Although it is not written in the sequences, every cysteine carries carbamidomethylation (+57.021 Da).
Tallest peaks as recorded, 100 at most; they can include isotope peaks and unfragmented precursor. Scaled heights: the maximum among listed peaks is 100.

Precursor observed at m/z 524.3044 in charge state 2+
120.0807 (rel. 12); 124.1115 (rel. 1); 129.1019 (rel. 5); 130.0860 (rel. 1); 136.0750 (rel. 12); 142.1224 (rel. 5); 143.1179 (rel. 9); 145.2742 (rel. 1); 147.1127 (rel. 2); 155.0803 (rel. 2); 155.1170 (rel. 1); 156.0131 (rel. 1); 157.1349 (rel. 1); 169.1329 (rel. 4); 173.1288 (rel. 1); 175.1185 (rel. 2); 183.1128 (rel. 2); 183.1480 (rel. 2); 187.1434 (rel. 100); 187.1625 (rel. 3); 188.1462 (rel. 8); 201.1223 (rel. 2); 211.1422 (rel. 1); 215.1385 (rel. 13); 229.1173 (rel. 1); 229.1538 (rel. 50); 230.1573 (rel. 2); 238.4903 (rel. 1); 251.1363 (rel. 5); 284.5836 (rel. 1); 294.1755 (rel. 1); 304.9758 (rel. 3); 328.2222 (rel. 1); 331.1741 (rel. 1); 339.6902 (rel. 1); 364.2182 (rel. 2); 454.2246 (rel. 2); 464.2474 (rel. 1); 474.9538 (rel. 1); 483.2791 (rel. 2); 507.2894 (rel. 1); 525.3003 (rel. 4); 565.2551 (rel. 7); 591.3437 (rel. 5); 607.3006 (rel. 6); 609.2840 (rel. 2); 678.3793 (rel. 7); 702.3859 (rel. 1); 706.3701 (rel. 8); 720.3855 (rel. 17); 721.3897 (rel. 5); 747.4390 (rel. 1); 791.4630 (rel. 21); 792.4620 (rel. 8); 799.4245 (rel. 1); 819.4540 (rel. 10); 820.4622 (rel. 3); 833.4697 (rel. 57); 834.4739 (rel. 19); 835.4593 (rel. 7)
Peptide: TILEQVLPI + a sodium ion in place of a proton (+21.982 Da) (site open) [90%]
Peak identities:
| m/z | ion |
|---|---|
| 187.1434 | a2+ |
| 188.1462 | a2+ M+1 |
| 211.1422 | y2-H2O+ |
| 215.1385 | b2+ |
| 229.1538 | y2+ |
| 230.1573 | y2+ M+1 |
| 328.2222 | b3+ |
| 607.3006 | b5+ |
| 678.3793 | a6+ |
| 706.3701 | b6+ |
| 720.3855 | y6+ |
| 721.3897 | y6+ M+1 |
| 791.4630 | a7+ |
| 792.4620 | a7+ M+1 |
| 819.4540 | b7+ |
| 820.4622 | b7+ M+1 |
| 833.4697 | y7+ |
| 834.4739 | y7+ M+1 |

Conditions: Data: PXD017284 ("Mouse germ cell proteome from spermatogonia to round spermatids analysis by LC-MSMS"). The sample derives from Mus musculus. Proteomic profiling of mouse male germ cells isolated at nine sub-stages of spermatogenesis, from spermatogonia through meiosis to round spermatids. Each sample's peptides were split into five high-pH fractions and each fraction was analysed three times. Conditions of this sample: material: male germ cells; fraction: fraction 3. The digesting enzyme was trypsin. Which instrument and fragmentation? Q Exactive HF and HCD.